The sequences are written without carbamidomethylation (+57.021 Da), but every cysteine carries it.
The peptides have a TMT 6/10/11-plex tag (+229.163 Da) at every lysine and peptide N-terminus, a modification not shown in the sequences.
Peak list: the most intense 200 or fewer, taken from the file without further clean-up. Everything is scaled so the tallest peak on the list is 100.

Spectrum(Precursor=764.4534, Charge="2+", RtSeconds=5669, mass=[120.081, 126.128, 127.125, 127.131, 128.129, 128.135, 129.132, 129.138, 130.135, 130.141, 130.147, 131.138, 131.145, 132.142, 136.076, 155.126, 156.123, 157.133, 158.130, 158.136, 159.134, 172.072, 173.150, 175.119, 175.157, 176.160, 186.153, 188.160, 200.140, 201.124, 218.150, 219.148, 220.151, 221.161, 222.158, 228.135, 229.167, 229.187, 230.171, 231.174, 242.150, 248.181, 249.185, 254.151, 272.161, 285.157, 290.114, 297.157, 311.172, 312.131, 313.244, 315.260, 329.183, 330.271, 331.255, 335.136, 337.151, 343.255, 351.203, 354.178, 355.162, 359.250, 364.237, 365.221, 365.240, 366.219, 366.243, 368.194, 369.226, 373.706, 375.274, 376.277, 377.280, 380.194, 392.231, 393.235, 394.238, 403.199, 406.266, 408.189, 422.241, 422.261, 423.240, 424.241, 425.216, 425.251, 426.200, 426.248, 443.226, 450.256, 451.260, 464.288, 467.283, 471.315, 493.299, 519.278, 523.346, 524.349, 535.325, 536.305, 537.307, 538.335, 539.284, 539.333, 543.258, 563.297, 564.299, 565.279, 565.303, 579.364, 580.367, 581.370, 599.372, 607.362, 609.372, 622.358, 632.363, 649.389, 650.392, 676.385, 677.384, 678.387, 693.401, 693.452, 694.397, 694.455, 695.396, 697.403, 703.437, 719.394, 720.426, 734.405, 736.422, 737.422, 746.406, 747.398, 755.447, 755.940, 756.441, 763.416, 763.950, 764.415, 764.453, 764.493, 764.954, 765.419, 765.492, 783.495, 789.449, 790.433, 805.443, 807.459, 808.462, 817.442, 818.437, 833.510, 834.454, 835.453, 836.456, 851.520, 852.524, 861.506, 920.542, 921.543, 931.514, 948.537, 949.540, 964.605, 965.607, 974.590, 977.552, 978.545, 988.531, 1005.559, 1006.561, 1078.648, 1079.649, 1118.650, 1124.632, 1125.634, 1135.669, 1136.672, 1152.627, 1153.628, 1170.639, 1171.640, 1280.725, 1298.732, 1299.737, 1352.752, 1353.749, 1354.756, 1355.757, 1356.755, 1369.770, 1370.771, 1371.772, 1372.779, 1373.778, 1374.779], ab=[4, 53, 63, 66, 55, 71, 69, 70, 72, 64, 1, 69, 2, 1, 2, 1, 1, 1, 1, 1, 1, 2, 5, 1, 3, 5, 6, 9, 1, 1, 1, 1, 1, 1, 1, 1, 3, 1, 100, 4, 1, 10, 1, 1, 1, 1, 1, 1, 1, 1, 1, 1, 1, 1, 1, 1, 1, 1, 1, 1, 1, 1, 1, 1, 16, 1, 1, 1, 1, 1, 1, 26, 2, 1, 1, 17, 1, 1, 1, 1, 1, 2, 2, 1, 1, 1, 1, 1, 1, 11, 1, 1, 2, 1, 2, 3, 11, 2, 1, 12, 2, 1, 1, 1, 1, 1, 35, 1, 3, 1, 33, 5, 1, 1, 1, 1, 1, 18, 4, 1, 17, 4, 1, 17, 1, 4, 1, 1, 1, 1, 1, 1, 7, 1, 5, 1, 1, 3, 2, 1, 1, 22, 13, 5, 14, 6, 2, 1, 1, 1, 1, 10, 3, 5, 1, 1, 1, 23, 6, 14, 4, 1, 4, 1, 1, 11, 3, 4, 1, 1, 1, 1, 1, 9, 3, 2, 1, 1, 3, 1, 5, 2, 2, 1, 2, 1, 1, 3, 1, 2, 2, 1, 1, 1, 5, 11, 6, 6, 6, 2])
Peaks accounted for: [(120.08, "immonium F"), (126.13, "reporter ion"), (127.13, "reporter ion"), (127.13, "reporter ion"), (128.13, "reporter ion"), (128.14, "reporter ion"), (129.13, "reporter ion"), (129.14, "reporter ion"), (130.14, "reporter ion"), (130.14, "reporter ion"), (130.15, "reporter ion"), (131.14, "reporter ion"), (131.15, "reporter ion"), (132.14, "reporter ion isotope"), (136.08, "immonium Y"), (172.07, "internal GN"), (200.14, "internal NL-CO"), (201.12, "internal LS"), (228.14, "internal NL"), (230.17, "tag ion"), (231.17, "tag ion isotope"), (242.15, "internal ALG"), (254.15, "internal LSA-H2O"), (272.16, "internal LSA"), (285.16, "internal GNL"), (329.18, "internal SALG"), (359.25, "y1-NH3"), (365.24, "a1"), (366.24, "a1 isotope"), (376.28, "y1"), (377.28, "y1 isotope"), (393.24, "b1"), (394.24, "b1 isotope"), (422.26, "a2"), (450.26, "b2"), (451.26, "b2 isotope"), (523.35, "y2"), (524.35, "y2 isotope"), (536.31, "a3"), (537.31, "a3 isotope"), (564.30, "b3"), (565.30, "b3 isotope"), (580.37, "y3"), (581.37, "y3 isotope"), (649.39, "a4"), (650.39, "a4 isotope"), (677.38, "b4"), (678.39, "b4 isotope"), (693.45, "y4"), (694.46, "y4 isotope"), (746.41, "b5-H2O"), (755.45, "precursor-H2O^2"), (755.94, "precursor-NH3^2"), (756.44, "precursor-NH3^2 isotope"), (764.45, "precursor^2"), (764.95, "precursor^2 isotope"), (807.46, "a6"), (808.46, "a6 isotope"), (817.44, "b6-H2O"), (833.51, "y6-H2O"), (835.45, "b6"), (836.46, "b6 isotope"), (851.52, "y6"), (852.52, "y6 isotope"), (920.54, "a7"), (921.54, "a7 isotope"), (931.51, "b7-NH3"), (948.54, "b7"), (949.54, "b7 isotope"), (964.61, "y7"), (965.61, "y7 isotope"), (988.53, "b8-NH3"), (1005.56, "b8"), (1006.56, "b8 isotope"), (1078.65, "y8"), (1079.65, "y8 isotope"), (1118.65, "y9-NH3"), (1124.63, "a9"), (1125.63, "a9 isotope"), (1135.67, "y9"), (1136.67, "y9 isotope"), (1152.63, "b9"), (1153.63, "b9 isotope")]
Rank 1: YGNLSALGFK (0.99)
Calculated mass: 1526.8863 Da
Precursor mass error: +3.9 ppm
Bond coverage: 8 of 9
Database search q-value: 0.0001
Protein match: Long-chain-fatty-acid--CoA ligase ACSBG1 (Acsbg1, Q99PU5)
Position in protein: 113-122
Organism: Mus musculus

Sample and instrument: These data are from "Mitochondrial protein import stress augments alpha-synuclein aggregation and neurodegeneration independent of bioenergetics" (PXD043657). organism=Mus musculus. Mouse model of Parkinson disease expressing A53T alpha-synuclein was compared with the same model carrying a mild mitochondrial protein import clogger (Ant1 mutant). Detergent-insoluble fractions of spinal cord were analysed by TMT proteomics to find co-aggregating mitochondrial proteins. Digest: trypsin. MS used: Orbitrap Fusion Lumos.